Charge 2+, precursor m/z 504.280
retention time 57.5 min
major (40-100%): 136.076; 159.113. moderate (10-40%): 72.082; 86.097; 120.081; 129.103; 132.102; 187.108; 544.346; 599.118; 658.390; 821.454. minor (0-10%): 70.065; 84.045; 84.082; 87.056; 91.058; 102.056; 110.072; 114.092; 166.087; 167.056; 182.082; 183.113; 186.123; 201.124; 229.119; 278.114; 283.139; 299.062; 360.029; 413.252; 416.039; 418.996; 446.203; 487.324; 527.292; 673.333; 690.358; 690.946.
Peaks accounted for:
ion	m/z
y1 +I	132.102
y5	487.324
y6 +G	544.346
y7 +N	658.390
y8 +Y	821.454
b2 +SV	187.108
y1-H2O	114.092
b4-H2O	446.203
a2	159.113
internal GK	186.123
internal YN	278.114
Imm-V	72.082
Imm-K-NH3	84.082
Imm-L/I	86.097
Imm-N	87.056
Imm-Y	136.076
Best hit: SVYNGKGGLI - very strong, 99%
Molecular formula: C45H74N12O14
Calculated monoisotopic mass: 1006.5447 Da
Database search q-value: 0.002
Species: Homo sapiens
Stretches of unproven order: S1-V2, K6-L9

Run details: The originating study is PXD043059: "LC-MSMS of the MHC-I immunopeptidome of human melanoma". Taxonomy: Homo sapiens. Conditions of this sample: extract: MHC class I immunoprecipitated peptides. The peptides under study were measured in the absence of a protease digestion step. Instrument: orbitrap.